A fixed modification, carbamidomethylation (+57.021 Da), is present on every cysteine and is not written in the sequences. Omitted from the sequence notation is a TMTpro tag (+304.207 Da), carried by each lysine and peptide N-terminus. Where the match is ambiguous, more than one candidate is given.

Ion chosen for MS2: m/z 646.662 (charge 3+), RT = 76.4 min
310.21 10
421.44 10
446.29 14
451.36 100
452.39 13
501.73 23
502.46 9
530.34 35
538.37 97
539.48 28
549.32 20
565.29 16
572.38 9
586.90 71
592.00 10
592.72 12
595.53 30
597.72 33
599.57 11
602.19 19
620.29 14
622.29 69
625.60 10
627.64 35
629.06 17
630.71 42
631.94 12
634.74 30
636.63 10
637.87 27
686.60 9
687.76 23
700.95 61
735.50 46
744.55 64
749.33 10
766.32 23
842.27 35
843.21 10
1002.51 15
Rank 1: CS[Phospho]PLCGLDLSK [very high, 99%]
Mods: phosphorylation on S2; Elemental formula: C67[13C]14H139N16[15N]4O27PS2; Backbone bonds with an ion: 6 of 10; Protein's organism: Mus musculus; Observed mass: 1936.964 Da; Order not fixed by the main ion series: C1-L4, D8-L9
Fragment ions:
| m/z | ion |
|---|---|
| 451.36 | y1 |
| 452.39 | y1+i |
| 501.73 | b5^2 |
| 530.34 | b6^2 |
| 538.37 | y2 |
| 539.48 | y2+i |
| 586.90 | b7^2 |
| 595.53 | b8-H3PO4^2 |
| 700.95 | b9^2 |
| 735.50 | b10-H2O^2 |
| 744.55 | b10^2 |
| 766.32 | y4 |
| 842.27 | b4 |
| 843.21 | b4+i |
| 1002.51 | b5 |

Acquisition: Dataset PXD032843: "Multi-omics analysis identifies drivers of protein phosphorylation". The sample is from Mus musculus. The digesting enzyme was trypsin. Fragmentation was done with CID. Fragment tolerance: 0.5 m/z.